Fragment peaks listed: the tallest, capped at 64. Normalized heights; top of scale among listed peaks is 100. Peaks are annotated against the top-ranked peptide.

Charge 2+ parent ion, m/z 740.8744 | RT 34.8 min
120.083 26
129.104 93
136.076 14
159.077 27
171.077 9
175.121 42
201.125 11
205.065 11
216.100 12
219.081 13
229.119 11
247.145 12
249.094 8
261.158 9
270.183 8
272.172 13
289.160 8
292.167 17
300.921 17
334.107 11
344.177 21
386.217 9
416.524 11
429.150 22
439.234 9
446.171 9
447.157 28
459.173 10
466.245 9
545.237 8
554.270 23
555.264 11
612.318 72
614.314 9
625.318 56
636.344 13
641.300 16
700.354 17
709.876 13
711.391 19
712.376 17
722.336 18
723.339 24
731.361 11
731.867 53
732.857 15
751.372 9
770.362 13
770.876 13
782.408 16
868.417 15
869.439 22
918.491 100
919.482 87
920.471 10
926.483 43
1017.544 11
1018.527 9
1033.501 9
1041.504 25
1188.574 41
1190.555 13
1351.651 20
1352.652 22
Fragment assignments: 175.121 -> y1 +R, 466.245 -> y3 +YQ, 636.344 -> y5 +GI, 918.491 -> y8 +PAN, 1017.544 -> y9 +V, 1352.652 -> y12 +STM[Oxidation], 216.100 -> b2 +QS, 446.171 -> b4-H2O, 447.157 -> b4-NH3, 545.237 -> b5-H2O, 731.867 -> prec-H2O^2, 136.076 -> Imm-Y
Proposed peptides: {"QSTM[Oxidation]VPANGIYQR": 0.95}
Chemical formula: C62H101N19O21S
Monoisotopic mass: 1479.7140 Da
Error: +13.7 ppm
Observed mass: 1479.734 Da
Probable second peptide in the scan: KYFDGSAVPENPR/2 at m/z 740.38, with 272.172 -> y2, 292.167 -> b2, 386.217 -> y3, 439.234 -> b3, 612.318 -> y5, 926.483 -> y9, 1041.504 -> y10, 1188.574 -> y11

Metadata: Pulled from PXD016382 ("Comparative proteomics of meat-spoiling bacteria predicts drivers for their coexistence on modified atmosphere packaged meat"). The peptides come from proteins digested with trypsin. Instrument: Q Exactive HF-X (fragmentation by HCD).